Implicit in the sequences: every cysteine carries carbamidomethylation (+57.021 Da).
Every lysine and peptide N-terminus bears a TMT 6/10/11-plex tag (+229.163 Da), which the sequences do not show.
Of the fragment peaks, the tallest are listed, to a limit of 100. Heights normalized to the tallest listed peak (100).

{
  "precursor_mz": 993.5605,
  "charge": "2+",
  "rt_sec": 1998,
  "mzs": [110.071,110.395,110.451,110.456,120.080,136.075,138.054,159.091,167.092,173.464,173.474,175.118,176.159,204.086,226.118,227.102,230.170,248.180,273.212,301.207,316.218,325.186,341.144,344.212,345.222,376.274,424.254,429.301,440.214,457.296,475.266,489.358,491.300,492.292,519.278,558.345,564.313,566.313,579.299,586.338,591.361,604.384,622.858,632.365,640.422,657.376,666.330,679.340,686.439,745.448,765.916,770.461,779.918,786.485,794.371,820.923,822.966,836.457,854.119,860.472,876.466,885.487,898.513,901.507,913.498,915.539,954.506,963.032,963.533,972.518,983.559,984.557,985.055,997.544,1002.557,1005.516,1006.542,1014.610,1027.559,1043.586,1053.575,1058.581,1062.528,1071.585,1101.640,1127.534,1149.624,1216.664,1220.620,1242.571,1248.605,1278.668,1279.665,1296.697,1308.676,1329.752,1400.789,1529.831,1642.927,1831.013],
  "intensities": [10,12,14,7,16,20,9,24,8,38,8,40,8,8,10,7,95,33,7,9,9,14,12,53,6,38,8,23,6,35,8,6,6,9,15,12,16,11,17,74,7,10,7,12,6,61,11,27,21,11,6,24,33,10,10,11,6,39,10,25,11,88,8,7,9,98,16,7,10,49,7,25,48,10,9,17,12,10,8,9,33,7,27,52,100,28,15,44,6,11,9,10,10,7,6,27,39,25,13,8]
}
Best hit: NLEALDSVPAGVVFGIR, confident, 99%
Molecular formula: C87[13C]4H149N22[15N]O26 | Theoretical neutral mass: 1985.1149 Da | Error: -4.2 ppm | Explained intensity: 59% | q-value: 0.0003 | Protein match: Ribosome assembly protein 1 (CTHT_0026940, G0S6U8) | Stretches of unproven order: P9-G11, G15-I16
Assignments: Imm-F at 120.08 | y1 at 175.12 | PAG internal at 226.12 | tag ion at 230.17 | a1 at 316.22 | VPAG internal at 325.19 | b1 at 344.21 | y3 at 345.22 | PAGVV internal at 424.25 | a2 at 429.30 | b2 at 457.30 | y4-NH3 at 475.27 | y4 at 492.29 | a3 at 558.35 | b3 at 586.34 | y5 at 591.36 | b4 at 657.38 | b5 at 770.46 | b6 at 885.49 | y9-NH3 at 898.51 | y9 at 915.54 | b7-H2O at 954.51 | b7 at 972.52 | precursor-H2O^2+ at 984.56 | precursor-NH3^2+ at 985.06 | y10 at 1014.61 | a8 at 1043.59 | b8-H2O at 1053.58 | b8 at 1071.59 | y11 at 1101.64 | y12 at 1216.66 | b11-NH3 at 1279.67 | b11 at 1296.70 | y13 at 1329.75 | y14 at 1400.79 | y15 at 1529.83 | y16 at 1642.93

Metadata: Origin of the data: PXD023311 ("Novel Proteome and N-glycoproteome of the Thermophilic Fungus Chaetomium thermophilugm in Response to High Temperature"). Source organism: Thermochaetoides thermophila. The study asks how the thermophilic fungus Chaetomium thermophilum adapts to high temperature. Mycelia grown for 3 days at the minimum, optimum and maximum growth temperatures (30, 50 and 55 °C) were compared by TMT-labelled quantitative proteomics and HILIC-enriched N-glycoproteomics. The peptides come from proteins digested with trypsin. Fragmentation was carried out by HCD, with Q Exactive Plus as the instrument.